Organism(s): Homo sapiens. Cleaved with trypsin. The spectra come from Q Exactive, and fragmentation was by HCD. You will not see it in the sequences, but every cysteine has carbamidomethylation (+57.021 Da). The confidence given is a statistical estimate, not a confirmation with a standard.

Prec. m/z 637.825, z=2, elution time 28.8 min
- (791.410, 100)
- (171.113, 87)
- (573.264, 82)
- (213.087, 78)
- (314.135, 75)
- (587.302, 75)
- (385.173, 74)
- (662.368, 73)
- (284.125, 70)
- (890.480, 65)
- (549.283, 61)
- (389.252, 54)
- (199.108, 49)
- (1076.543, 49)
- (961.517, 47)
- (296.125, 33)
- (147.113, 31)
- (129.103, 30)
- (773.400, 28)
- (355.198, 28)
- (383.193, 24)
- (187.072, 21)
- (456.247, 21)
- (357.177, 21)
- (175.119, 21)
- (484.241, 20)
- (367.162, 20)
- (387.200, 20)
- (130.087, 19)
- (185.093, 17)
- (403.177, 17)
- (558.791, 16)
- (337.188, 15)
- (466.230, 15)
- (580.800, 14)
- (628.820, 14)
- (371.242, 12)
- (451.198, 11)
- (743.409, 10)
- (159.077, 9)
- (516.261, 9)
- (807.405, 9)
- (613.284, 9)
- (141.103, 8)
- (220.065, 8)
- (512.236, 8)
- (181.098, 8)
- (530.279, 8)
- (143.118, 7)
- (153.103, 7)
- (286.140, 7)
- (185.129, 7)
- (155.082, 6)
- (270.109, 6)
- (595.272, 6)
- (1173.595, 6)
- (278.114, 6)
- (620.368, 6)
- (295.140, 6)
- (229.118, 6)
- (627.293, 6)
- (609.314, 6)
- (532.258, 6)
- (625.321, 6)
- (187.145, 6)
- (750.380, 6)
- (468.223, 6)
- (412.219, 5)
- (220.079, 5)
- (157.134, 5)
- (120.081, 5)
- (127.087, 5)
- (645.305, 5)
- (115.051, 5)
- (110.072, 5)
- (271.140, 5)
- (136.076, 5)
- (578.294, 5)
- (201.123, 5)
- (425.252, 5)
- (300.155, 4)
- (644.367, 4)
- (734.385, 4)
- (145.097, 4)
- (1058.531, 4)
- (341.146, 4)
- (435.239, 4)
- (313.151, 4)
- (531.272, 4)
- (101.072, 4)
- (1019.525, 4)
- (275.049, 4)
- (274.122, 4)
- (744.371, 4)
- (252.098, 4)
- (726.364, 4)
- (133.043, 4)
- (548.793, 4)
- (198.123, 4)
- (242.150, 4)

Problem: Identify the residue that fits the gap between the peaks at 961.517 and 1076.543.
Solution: Delta = 115.026; match: aspartate (D) (residue mass 115.027).

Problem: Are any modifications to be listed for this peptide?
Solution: Modified: yes (a diglycine remnant of ubiquitin on K9).

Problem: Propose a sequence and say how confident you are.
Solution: TPDAVELCK[GG]K (confidence 99%)

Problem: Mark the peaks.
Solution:
129.103,y1-H2O
130.087,y1-NH3
133.043,C(cam) immonium
147.113,y1
159.077,int(DA-CO)
171.113,a2
181.098,b2-H2O
185.093,int(PD-CO)
187.072,int(DA)
199.108,b2
201.123,int(VE-CO)
213.087,int(PD)
229.118,int(VE)
274.122,int(LC)
284.125,int(PDA)
286.140,a3
296.125,b3-H2O
300.155,int(AVE)
314.135,b3
357.177,a4
367.162,b4-H2O
371.242,y2-H2O
383.193,int(PDAV)
385.173,b4
387.200,y5-H2O 2+
389.252,y2
403.177,int(CK[GG])
456.247,a5
466.230,b5-H2O
484.241,b5
512.236,int(PDAVE)
516.261,int(LCK[GG])
531.272,y3-H2O
532.258,y3-NH3
549.283,y3
578.294,y9-H2O 2+
587.302,y9 2+
595.272,b6-H2O
613.284,b6
625.321,int(PDAVEL)
628.820,precursor-H2O 2+
645.305,int(ELCK[GG])
662.368,y4
726.364,b7
773.400,y5-H2O
791.410,y5
890.480,y6
961.517,y7
1058.531,y8-H2O
1076.543,y8
1173.595,y9

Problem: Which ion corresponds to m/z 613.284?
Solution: The signal at m/z 613.284 is annotated b6: the first 6 residues (TPDAVE), charge 1+.

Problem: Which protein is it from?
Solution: Acetyl-coenzyme A transporter 1 (SLC33A1, O00400), residues 489 to 498.